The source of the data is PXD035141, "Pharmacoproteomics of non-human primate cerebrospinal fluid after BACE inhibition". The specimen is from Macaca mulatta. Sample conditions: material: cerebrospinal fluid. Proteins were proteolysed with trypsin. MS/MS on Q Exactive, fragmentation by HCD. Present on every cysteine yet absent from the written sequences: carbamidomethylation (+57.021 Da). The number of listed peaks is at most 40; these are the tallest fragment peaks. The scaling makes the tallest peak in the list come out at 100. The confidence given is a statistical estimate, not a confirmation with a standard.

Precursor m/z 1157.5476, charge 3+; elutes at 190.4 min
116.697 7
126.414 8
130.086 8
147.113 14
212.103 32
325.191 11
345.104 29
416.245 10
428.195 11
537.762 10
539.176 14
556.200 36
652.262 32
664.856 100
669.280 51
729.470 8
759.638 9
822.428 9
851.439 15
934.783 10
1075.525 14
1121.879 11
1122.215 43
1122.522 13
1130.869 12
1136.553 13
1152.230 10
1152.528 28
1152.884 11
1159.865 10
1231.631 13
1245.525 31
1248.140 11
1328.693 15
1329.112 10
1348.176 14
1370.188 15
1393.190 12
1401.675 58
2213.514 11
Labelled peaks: 147.113 y1 +K | 822.428 y7 | 537.762 y9(2+) +HD | 1401.675 y24(2+) | 345.104 b3 +DDN | 556.200 b5 +PN | 669.280 b6 +L | 1075.525 b10 | 1231.631 b11 +R | 1328.693 b12 +P | 664.856 b12(2+) | 130.086 y1-NH3 | 1393.190 y24-NH3(2+) | 539.176 b5-NH3 | 652.262 b6-NH3 | 212.103 internal NP
Plausible peptides:
1. DDNPNLPPLVRPEVDVM(ox)CTAFHDNEATFLK: 90%
Modifications: oxidation on M17 | Calculated monoisotopic mass: 3469.6282 Da | Error: -2.1 ppm | Share of listed intensity explained: 57% | Bonds covered: 9 of 29 | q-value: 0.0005 | Precursor neutral mass: 3469.621 Da